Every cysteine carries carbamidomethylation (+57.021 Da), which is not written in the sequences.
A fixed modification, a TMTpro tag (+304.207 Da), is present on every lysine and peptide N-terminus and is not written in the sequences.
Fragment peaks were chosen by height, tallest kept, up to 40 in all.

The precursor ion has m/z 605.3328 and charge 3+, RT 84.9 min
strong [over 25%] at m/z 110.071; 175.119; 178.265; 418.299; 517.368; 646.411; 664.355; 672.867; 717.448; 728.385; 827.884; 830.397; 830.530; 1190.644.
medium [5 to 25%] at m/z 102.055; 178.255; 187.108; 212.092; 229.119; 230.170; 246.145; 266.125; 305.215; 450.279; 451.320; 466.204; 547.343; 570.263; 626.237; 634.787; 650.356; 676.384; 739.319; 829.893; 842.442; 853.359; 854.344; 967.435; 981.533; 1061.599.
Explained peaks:
y2 246.15
b1 418.30
b2 517.37
b3 646.41
b4 717.45
b5 830.53
b7 1061.60
b8 1190.64
b9^2 664.36
b10^2 728.39
y2-17 229.12
y8-17 967.44
internal HQ 266.13
internal AEHQ 466.20
imm. E 102.06
imm. H 110.07
cleaved tag 305.22
What it could be:
1. LVEALCAEHQINL, 0.99
Precursor mass error: +2.0 ppm; Matched intensity: 57%; Bond coverage: 10 of 12; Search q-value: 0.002; Taxon: Mus musculus; Measured neutral mass: 1812.977 Da; Cleavage: one end was not made by the enzyme; Order not shown by the fragments: C6-A7, N12-L13

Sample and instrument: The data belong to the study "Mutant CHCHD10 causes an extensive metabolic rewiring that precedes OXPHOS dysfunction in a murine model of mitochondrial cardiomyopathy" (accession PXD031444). Sample from Mus musculus. Conditions of this sample: material: heart. Protease: trypsin. MS instrument: Orbitrap Fusion Lumos | fragmentation: HCD.